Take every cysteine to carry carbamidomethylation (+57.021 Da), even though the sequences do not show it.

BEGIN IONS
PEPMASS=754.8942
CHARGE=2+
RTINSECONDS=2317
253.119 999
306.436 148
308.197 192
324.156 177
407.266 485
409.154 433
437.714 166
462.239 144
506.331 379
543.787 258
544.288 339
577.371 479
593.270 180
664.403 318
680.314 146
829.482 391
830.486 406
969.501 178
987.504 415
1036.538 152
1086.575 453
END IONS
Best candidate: MNYLASPPLVVAYA
Confidence: 0.99
PTMs: none | Calculated monoisotopic mass: 1507.7745 Da | Precursor error: -0.4 ppm | Intensity explained: 80% | Bond coverage: 7 of 13 | Source protein: Aconitate hydratase (acnA, Q1DCK3) | Residues: 562-575 | Taxon: Myxococcus xanthus | Observed mass: 1507.774 Da | Specificity: one end was not made by the enzyme
Annotation: {"y2": 253.119, "internal PPLV": 407.266, "internal PPLVVA": 577.371, "b10": 1086.575, "b3": 409.154, "b9": 987.504, "y8 M+1": 830.486, "y8": 829.482, "internal PPLVV": 506.331, "internal PPL": 308.197, "b5": 593.270, "b9-H2O": 969.501, "y3": 324.156, "b6": 680.314, "internal NYLA": 462.239}

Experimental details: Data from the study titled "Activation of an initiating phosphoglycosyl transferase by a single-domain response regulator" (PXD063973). Species: Myxococcus xanthus DK 1622. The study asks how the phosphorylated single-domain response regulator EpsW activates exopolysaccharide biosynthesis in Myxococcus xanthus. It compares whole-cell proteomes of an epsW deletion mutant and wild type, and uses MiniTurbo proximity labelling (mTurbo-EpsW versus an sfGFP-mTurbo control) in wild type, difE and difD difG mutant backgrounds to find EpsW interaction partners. The sample: strain: DK1622 background; material: cells. Peptides were produced with trypsin as the protease. MS instrument: Orbitrap Exploris 480 | fragmentation: HCD.